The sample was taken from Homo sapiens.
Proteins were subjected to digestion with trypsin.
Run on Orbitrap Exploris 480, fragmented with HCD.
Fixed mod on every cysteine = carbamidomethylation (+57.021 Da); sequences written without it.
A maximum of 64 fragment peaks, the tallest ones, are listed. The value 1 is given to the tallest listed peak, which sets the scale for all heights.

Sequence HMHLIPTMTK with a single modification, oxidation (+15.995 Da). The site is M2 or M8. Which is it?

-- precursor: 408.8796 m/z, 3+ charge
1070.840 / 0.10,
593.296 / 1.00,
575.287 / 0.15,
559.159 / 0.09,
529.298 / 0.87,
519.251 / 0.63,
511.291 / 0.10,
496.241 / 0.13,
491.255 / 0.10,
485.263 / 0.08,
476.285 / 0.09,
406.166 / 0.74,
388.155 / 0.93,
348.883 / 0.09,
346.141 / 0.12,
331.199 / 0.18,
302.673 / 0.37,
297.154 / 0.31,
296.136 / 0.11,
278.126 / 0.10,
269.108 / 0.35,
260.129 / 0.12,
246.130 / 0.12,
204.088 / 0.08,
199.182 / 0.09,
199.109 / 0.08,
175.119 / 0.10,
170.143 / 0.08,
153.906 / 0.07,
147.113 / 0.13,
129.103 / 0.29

Modification site M8, peptide HMHLIPTM(+15.99)TK. What is seen for b3 at 406.166, b4 at 519.251 and y5 at 593.296 fits M8 and does not fit M2.

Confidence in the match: confident, 99%
Assignments: {"y1-H2O": 129.10, "y1": 147.11, "int(PT)": 199.11, "b4^2+": 260.13, "b2": 269.11, "y5^2+": 297.15, "y3-CH4SO": 331.20, "int(PTM(+15.99))": 346.14, "b3-H2O": 388.16, "b3": 406.17, "a4": 491.26, "y4": 496.24, "b4": 519.25, "y5-CH4SO": 529.30, "y5-H2O": 575.29, "y5": 593.30}